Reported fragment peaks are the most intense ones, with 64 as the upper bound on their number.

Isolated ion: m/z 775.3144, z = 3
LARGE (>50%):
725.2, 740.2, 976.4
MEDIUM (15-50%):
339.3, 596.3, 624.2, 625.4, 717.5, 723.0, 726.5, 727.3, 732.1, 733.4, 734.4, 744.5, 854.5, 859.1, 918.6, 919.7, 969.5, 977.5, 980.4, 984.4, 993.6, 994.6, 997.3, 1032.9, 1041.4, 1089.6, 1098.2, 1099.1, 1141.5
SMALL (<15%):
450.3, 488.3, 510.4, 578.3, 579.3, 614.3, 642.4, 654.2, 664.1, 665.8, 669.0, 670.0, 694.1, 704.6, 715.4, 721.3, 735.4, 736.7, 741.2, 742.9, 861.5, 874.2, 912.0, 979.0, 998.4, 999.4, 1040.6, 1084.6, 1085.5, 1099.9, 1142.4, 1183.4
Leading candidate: GADEDDEK(+8.01)EWGDDEEEQPSK(+8.01)
Probability: 99%
Precursor mass error: -0.2 ppm; Source protein: Spliceosome associated factor 3, U4/U6 recycling protein (SART3, Q15020); Order taken from the database: G1-A2, D3-E4, K8-E9, E16-Q17, P18-K20
Fragment annotation:
339.3 → y3
488.3 → b5
578.3 → y5-H2O
579.3 → y5-NH3
596.3 → y5
664.1 → y11(2+)
725.2 → y6
732.1 → b7
854.5 → y7
861.5 → y14(2+)
918.6 → y15(2+)
969.5 → y8
976.4 → y16(2+)
980.4 → b9-NH3
993.6 → b17(2+)
997.3 → b9
998.4 → b9 M+1
1084.6 → y9
1098.2 → y18(2+)
1141.5 → y10
1142.4 → y10 M+1
1183.4 → b10

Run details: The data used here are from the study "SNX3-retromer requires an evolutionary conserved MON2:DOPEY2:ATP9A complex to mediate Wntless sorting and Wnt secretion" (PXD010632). The sample was obtained from Homo sapiens. The peptides come from proteins digested with trypsin. Spectra were recorded on LTQ Orbitrap Velos using CID fragmentation. Fragment masses are of low resolution, good to about 0.5 m/z.